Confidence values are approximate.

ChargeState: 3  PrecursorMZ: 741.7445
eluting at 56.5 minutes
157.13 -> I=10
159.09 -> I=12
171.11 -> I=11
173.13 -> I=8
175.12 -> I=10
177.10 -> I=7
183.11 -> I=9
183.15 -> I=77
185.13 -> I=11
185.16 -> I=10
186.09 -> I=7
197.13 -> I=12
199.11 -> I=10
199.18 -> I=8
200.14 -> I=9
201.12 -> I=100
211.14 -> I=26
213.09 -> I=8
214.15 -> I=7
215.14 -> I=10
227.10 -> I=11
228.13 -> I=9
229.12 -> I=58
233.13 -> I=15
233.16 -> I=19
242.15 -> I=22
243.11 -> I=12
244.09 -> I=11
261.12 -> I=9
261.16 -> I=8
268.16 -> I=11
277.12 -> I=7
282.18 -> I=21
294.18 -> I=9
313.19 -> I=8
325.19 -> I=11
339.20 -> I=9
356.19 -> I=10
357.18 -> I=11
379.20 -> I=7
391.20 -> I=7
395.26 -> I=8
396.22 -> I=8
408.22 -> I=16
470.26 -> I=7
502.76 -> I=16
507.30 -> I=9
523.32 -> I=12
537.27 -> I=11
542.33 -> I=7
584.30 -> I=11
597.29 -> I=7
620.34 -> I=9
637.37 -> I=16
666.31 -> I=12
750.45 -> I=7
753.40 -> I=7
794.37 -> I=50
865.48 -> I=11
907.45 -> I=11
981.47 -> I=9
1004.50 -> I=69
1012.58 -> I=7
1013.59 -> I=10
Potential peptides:
1. DILGANPIAIQIPIGAEENFK (strong)
Precursor mass error: +7.6 ppm | Explained intensity: 54% | Bond coverage: 11 of 20 | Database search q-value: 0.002 | Order taken from the database: D1-I2, L3-A5, P7-A9, I10-I12, G15-A16, F20-K21
Peak assignments: 201.12 = a(2), 229.12 = b(2), 242.15 = int LGA, 243.11 = int GAN, 268.16 = int PIG, 282.18 = int PIA, 294.18 = y(2), 313.19 = int AIQ, 325.19 = int NPI, 339.20 = int QIP, 356.19 = int LGAN, 391.20 = y(3)-NH3, 395.26 = int PIAI, 396.22 = int ANPI, 408.22 = y(3), 470.26 = b(5), 502.76 = y(9)^2+, 523.32 = int PIAIQ, 537.27 = y(4), 584.30 = b(6), 597.29 = int PIGAEE, 666.31 = y(5), 794.37 = y(7), 865.48 = b(9), 907.45 = y(8), 1004.50 = y(9)

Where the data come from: Protease used: trypsin. The instrument in this experiment was Q Exactive; ions were fragmented by HCD.